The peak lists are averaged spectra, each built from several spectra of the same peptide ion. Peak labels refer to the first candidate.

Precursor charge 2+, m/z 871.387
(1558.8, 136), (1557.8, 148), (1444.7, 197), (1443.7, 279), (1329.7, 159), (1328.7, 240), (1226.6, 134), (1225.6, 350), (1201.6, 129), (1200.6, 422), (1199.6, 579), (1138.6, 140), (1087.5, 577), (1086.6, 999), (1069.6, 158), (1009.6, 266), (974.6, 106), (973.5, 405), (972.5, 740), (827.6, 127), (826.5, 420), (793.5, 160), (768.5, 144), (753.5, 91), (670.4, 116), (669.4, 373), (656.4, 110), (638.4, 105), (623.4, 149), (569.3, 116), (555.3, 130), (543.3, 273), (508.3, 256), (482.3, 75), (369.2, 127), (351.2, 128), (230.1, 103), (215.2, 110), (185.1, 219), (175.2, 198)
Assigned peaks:
175.2	y1 +R
669.4	y5
768.5	y6 +V
972.5	y8 +FG
1086.6	y9 +N
1199.6	y10 +L
1328.7	y11 +E
1443.7	y12 +D
1557.8	y13 +N
185.1	b2 +SP
543.3	b5 +NDE
656.4	b6 +L
1069.6	y9-NH3
638.4	b6-H2O
753.5	b7-NH3
670.4	y5 isotope
973.5	y8 isotope
1087.5	y9 isotope
1200.6	y10 isotope
1329.7	y11 isotope
1444.7	y12 isotope
1558.8	y13 isotope
Match: SPNDELNFGVDESYR
Confidence: 0.99
Also possible: none
Modified residues: none; Calculated mass: 1740.7591 Da; Bonds covered: 9 of 14; Order not shown by the fragments: S1-P2, F8-G9, D11-Y14

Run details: The sample originates from Zea mays. The peptide ions were fragmented by HCD. Fragment m/z values are accurate only to about 0.5.